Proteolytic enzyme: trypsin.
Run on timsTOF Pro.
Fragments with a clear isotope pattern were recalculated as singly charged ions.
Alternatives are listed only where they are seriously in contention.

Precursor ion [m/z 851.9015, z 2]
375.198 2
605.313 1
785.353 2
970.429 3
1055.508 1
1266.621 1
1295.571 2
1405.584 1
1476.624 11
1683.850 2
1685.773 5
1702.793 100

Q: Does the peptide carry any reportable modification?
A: Yes: carbamidomethylation on C4.

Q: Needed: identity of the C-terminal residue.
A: Arginine [R].

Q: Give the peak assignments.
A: 375.198 y_3 +AER, 785.353 y_7, 970.429 y_9 +GQ, 1405.584 y_12 +C[+57.0215]FQ, 1476.624 y_13 +A, 605.313 b_5, 1055.508 b_9, 1702.793 prec

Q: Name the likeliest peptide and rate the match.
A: LIAC[+57.0215]FQGQHGTDAER [0.99]